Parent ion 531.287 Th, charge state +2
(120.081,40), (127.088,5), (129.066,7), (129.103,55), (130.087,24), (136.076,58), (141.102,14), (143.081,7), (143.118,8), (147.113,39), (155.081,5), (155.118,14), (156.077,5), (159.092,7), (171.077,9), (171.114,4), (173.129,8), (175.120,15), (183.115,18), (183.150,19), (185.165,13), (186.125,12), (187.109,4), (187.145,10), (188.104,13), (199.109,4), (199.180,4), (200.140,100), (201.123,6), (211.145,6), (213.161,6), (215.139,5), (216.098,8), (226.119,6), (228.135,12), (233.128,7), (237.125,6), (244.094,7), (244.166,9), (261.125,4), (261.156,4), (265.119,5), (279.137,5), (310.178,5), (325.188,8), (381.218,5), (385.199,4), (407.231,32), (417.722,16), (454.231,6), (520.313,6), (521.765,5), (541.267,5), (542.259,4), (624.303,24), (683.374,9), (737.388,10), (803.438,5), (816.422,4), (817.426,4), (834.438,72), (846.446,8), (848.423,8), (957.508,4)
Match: NIPINESFK (near certain, 99%)
Mods: none; Bond coverage: 5 of 8; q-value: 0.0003; Measured neutral mass: 1060.559 Da; Residues the ladder does not order: N1-I2, N5-E6, S7-F8
Fragment ions: {"y1": 147.113, "y3": 381.218, "y5": 624.303, "y6": 737.388, "y7": 834.438, "y7 2+": 417.722, "b2": 228.135, "b3": 325.188, "y1-H2O": 129.103, "y1-NH3": 130.087, "y7-H2O": 816.422, "a2": 200.140, "int(IP-CO)": 183.150, "int(IP)": 211.145, "int(NE-CO)": 216.098, "int(NE)": 244.094, "int(PINE)": 454.231, "int(PINES)": 541.267, "imm(F)": 120.081, "y7-H2O iso1": 817.426}

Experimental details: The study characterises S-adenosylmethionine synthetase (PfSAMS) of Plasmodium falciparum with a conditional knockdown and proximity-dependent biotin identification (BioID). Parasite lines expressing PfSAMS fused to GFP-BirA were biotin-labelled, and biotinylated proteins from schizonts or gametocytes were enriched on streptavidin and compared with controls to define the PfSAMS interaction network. Digestion of the proteins employed trypsin. Acquired with HCD fragmentation.